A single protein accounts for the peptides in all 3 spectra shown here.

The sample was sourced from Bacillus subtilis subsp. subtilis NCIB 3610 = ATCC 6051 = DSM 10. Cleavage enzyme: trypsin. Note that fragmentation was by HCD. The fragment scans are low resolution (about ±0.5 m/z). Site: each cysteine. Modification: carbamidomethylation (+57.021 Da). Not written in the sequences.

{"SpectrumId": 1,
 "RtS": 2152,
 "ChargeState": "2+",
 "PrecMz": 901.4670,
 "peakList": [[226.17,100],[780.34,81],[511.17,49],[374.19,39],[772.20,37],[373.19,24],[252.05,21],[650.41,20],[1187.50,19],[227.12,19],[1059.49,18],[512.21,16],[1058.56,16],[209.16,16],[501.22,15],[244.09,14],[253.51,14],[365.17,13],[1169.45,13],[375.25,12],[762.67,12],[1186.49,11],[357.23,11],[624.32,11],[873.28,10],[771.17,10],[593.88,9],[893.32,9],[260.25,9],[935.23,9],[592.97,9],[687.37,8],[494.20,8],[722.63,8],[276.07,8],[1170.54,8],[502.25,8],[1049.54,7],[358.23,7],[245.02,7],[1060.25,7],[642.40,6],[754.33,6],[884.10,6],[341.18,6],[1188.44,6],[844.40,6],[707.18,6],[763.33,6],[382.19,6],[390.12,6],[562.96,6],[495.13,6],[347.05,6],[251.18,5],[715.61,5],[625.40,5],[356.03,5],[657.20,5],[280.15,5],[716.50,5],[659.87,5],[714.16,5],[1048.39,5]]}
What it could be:
1. DKPQFQGETFIHNLK | 99%
Matched peaks:
mz,ion
226.17,b2-H2O
780.34,y13(2+)
511.17,y4
374.19,y3
772.20,b13(2+)
512.21,y4+i
1058.56,y9
501.22,y8(2+)
244.09,b2
375.25,y3+i
1186.49,y10
357.23,y3-NH3
624.32,y5
593.88,y10(2+)
260.25,y2
494.20,y4-NH3
754.33,y6-NH3
341.18,b3
625.40,y5+i

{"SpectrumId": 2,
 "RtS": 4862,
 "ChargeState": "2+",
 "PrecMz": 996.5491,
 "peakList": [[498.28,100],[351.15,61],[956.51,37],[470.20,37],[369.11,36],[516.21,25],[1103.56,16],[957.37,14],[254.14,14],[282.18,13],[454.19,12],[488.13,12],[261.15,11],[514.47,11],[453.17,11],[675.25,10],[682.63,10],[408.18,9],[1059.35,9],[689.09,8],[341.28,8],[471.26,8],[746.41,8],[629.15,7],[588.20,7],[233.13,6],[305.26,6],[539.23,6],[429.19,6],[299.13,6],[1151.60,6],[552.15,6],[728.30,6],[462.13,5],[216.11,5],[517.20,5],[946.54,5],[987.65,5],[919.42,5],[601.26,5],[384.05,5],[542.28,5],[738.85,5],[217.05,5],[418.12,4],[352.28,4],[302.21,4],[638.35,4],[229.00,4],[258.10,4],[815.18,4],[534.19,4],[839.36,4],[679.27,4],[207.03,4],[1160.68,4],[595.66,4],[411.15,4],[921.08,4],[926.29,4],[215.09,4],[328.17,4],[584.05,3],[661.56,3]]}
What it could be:
1. [Gln->pyro-Glu]-QGISFIPYFPLASGLLTGK | 99%
Matched peaks:
mz,ion
498.28,b5-H2O
351.15,b4-H2O
956.51,y10
369.11,b4
516.21,b5
1103.56,y11
957.37,y10+i
254.14,a3
282.18,b3
488.13,a5
675.25,y7
682.63,y13(2+)
746.41,y8
629.15,b6
588.20,y6
305.26,y3
728.30,y8-H2O
517.20,b5+i
601.26,a6
738.85,y14(2+)
418.12,y4
352.28,b4-H2O+i

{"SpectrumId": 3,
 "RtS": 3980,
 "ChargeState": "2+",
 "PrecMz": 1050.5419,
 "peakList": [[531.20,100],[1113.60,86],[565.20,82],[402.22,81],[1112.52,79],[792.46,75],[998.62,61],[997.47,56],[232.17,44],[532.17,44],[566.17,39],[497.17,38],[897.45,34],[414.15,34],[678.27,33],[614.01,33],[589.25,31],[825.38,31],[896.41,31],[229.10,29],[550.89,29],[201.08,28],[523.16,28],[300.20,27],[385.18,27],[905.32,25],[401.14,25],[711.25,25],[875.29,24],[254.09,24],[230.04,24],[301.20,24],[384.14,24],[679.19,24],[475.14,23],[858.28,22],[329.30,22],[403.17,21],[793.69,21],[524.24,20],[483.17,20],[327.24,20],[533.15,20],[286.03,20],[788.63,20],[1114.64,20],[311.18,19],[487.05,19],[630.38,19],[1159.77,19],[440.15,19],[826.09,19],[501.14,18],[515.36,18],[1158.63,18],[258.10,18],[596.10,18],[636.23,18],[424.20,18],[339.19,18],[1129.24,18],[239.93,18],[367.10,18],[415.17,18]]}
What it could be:
1. TALDGGVNFIDTAFIYGLGR | 99%
Matched peaks:
mz,ion
565.20,y5
402.22,y4
1112.52,y10
997.47,y9
232.17,y2
566.17,y5+i
497.17,b6-H2O
678.27,y6
825.38,y7
896.41,y8
385.18,y4-NH3
401.14,b4
711.25,b8-NH3
875.29,b9
384.14,y4-H2O or b4-NH3
858.28,b9-NH3
403.17,y4+i
327.24,y3-H2O
286.03,b3
440.15,b5-H2O
258.10,a3

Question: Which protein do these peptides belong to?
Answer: Uncharacterized oxidoreductase YccK (yccK, P46905).

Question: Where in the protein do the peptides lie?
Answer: TALDGGVNFIDTAFIYGLGR (44-63), QGISFIPYFPLASGLLTGK (198-216), DKPQFQGETFIHNLK (229-243).

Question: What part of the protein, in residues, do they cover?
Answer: 17% coverage, from 54 of 310 residues.